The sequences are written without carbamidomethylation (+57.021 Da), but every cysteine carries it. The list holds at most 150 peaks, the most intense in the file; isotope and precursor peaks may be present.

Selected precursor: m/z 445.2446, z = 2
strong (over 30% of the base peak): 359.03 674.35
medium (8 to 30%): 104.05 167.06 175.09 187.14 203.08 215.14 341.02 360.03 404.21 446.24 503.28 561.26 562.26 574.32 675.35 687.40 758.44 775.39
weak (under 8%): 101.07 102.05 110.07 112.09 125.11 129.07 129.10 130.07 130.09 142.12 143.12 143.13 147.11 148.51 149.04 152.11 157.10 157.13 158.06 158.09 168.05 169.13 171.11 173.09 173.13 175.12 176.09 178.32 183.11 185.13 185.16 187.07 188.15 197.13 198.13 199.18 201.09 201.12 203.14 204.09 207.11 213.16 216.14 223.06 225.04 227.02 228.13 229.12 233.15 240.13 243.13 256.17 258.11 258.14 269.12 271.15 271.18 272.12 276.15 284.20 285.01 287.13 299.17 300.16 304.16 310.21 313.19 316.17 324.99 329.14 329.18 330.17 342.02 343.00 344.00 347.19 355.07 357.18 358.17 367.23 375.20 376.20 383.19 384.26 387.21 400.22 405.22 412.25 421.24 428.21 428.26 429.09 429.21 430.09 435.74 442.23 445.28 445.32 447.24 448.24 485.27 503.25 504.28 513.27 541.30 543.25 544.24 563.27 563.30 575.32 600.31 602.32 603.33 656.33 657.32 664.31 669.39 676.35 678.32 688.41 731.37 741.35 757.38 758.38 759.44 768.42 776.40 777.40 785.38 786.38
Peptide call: MALAVGAEK
Match confidence: 0.99
Mods: none
Formula: C38H68N10O12S
Calculated mass: 888.4739 Da
Precursor mass error: +0.9 ppm
Bonds covered: 8 of 8
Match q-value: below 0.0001
Precursor neutral mass: 888.475 Da
Residues the ladder does not order: none
Labelled peaks:
- 147.11: y1
- 276.15: y2
- 347.19: y3
- 404.21: y4
- 503.28: y5
- 574.32: y6
- 687.40: y7
- 758.44: y8
- 203.08: b2
- 316.17: b3
- 387.21: b4
- 129.10: y1-H2O
- 130.09: y1-NH3
- 258.14: y2-H2O
- 329.18: y3-H2O
- 330.17: y3-NH3
- 485.27: y5-H2O
- 669.39: y7-H2O
- 175.09: a2
- 228.13: int(AVG)
- 256.17: int(ALA)
- 258.11: int(GAE)
- 284.20: int(LAV)
- 299.17: int(AVGA)
- 357.18: int(VGAE)
- 102.05: E immonium
- 104.05: M immonium
- 176.09: a2 iso1
- 204.09: b2 iso1
- 405.22: y4 iso1
- 504.28: y5 iso1
- 575.32: y6 iso1
- 688.41: y7 iso1
- 759.44: y8 iso1

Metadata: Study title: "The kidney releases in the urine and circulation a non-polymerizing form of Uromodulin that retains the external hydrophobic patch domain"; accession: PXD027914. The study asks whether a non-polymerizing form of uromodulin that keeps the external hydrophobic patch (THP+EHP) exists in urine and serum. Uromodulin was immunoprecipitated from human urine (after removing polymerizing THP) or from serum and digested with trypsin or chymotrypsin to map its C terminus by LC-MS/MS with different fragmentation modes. Conditions of this sample: organism: Homo sapiens; method: Orbitrap Fusion Lumos, trypsin digest, EThcD. Digestion: trypsin. Method used for fragmentation: HCD.